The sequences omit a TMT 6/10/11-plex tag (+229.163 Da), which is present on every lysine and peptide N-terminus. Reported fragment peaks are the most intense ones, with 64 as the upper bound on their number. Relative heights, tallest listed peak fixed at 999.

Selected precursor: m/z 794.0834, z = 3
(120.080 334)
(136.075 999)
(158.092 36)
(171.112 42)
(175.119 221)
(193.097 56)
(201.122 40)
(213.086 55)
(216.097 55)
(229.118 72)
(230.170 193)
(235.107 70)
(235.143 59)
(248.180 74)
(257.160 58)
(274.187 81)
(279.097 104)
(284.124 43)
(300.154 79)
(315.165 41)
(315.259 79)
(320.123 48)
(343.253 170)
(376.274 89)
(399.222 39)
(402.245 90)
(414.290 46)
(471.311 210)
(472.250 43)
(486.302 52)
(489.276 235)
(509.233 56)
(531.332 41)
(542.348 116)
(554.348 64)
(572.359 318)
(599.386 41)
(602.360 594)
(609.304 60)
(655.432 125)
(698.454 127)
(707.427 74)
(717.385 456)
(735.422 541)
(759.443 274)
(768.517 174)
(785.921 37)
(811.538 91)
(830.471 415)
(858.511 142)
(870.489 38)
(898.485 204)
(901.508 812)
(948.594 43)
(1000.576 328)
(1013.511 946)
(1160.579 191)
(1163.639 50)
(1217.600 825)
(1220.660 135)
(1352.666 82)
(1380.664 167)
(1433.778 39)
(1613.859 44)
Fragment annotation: 120.080 [immonium F]; 136.075 [immonium Y]; 158.092 [y1-NH3]; 171.112 [int(VA)]; 175.119 [y1]; 201.122 [int(IS)]; 216.097 [int(SQ)]; 229.118 [int(LD)]; 230.170 [cleaved tag]; 257.160 [y2-NH3]; 274.187 [y2]; 279.097 [int(YD)]; 300.154 [int(ALD)]; 315.165 [int(SQV)]; 315.259 [a1]; 320.123 [int(DFG)]; 343.253 [b1]; 399.222 [int(VALD)]; 402.245 [y3]; 471.311 [b2]; 472.250 [y4-NH3]; 489.276 [y4]; 554.348 [b3-H2O]; 572.359 [b3]; 602.360 [y5]; 707.427 [a4]; 717.385 [y6]; 735.422 [b4]; 830.471 [y7]; 870.489 [a5]; 898.485 [b5]; 901.508 [y8]; 1000.576 [y9]; 1013.511 [b6]; 1160.579 [b7]; 1163.639 [y10]; 1217.600 [b8]; 1220.660 [y11]; 1352.666 [a9]; 1380.664 [b9]
Proposed peptide: IQTYYDFGYVALDISQVR, probability 0.99
Formula: C108[13C]4H167N24[15N]O32
Precursor error: -1.3 ppm
Share of listed intensity explained: 83%
Cleavages seen: 17 of 17
Organism: Drosophila melanogaster

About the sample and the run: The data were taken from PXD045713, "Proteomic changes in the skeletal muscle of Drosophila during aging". Derived from Drosophila melanogaster. Recorded for this sample: run type: fraction series; strain: w1118; material: thorax (skeletal muscle), male; mixed conditions: age 1 week and 8 weeks; fraction: 2. Proteins were proteolysed with trypsin. MS2 spectra: HCD, acquired on Orbitrap Fusion.